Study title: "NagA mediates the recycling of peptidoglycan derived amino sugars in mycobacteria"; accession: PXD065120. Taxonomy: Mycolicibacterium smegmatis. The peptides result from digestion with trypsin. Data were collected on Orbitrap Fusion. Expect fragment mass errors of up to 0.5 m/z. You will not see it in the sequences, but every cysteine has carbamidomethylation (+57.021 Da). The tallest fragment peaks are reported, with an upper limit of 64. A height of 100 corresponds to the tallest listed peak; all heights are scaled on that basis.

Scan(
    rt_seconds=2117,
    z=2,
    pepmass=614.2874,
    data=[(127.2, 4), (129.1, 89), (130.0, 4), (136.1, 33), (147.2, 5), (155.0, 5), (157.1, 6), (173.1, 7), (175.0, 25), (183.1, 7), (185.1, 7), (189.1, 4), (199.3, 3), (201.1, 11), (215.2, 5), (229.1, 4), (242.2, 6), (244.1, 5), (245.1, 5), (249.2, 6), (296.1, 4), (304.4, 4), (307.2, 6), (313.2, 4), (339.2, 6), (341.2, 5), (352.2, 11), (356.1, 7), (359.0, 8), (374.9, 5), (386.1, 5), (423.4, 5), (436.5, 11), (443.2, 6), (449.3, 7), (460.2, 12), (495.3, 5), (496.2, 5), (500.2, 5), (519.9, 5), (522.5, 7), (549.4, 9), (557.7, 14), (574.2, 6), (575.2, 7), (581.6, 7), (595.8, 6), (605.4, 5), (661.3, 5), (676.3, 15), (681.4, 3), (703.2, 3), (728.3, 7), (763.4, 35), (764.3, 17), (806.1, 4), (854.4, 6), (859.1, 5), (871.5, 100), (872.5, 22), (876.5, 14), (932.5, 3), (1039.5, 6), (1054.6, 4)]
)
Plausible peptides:
* GMYISTDSPTR [near certain, 99%]
Modified residues: none; Calculated monoisotopic mass: 1226.5601 Da; Mass error: +0.1 ppm; Matched intensity: 28%; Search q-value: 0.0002; Observed mass: 1226.560 Da
Fragment annotation: 175.0: y1 | 460.2: y4 | 676.3: y6 | 763.4: y7 | 876.5: y8 | 1039.5: y9 | 189.1: b2 | 352.2: b3 | 157.1: y1-H2O | 356.1: y3-NH3 | 443.2: y4-NH3 | 136.1: Imm-Y | 764.3: y7 iso1